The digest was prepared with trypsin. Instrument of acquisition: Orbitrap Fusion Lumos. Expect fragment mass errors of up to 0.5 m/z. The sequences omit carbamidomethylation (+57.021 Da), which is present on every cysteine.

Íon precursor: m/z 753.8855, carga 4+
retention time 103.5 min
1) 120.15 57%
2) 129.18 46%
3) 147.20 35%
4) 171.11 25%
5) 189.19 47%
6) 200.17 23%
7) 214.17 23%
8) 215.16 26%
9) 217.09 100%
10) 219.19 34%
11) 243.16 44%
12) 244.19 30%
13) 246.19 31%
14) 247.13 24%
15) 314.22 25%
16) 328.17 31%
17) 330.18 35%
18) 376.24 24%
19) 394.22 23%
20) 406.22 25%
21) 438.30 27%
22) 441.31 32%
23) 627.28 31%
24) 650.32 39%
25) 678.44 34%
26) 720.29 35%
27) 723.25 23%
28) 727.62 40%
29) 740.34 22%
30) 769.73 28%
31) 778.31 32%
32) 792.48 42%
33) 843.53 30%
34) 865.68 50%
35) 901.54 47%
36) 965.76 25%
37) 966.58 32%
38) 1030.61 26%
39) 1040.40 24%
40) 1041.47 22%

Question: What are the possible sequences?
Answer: VNNIGEIAAAGADMFVAGSAIFDKPDYKK
Estimated confidence: 0.99
Competing matches: none found

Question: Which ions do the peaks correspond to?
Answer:
120.15 F immonium
129.18 y1-H2O
650.32 y5
147.20 y1
441.31 b4
966.58 y17++
778.31 y6 or b16-H2O++
328.17 b3
627.28 b6
843.53 y15++
769.73 y14++
438.30 y3
1030.61 y19++
314.22 b6++
406.22 b8++
1040.40 y8
214.17 b2
740.34 b7

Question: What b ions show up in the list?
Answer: b2, b3, b4, b6, b7 and b8.